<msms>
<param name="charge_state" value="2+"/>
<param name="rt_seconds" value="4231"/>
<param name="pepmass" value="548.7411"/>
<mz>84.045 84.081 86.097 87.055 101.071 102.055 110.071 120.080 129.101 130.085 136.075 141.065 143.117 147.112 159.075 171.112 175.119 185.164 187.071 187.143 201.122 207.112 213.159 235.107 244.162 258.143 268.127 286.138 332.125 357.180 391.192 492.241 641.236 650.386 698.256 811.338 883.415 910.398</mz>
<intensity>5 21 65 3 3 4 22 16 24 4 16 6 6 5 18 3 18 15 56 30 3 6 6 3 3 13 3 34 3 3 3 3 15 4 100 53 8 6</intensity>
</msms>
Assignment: GEVLGC(mmts)TSER
P(correct): 99%
Not ruled out: -
Mods: methylthio (MMTS) blocking on C6; Molecular formula: C42H73N13O17S2; Calculated monoisotopic mass: 1095.4689 Da; Mass error: -1.1 ppm; Protein: 2-(3-amino-3-carboxypropyl)histidine synthase subunit 1 (DPH1, P40487); Residues the ladder does not order: G1-E2, S8-E9
Assigned peaks: 175.12 = y1; 391.19 = y3; 492.24 = y4; 641.24 = y5; 698.26 = y6; 811.34 = y7; 187.07 = b2; 286.14 = b3; 268.13 = b3-H2O; 159.08 = a2; 258.14 = a3; 143.12 = internal LG-CO; 171.11 = internal LG; 185.16 = internal VL-CO; 213.16 = internal VL; 84.05 = immonium E-H2O; 86.10 = immonium L/I; 102.06 = immonium E

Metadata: Sample organism: Saccharomyces cerevisiae. Protein digestion was performed with trypsin. The instrument was Q Exactive.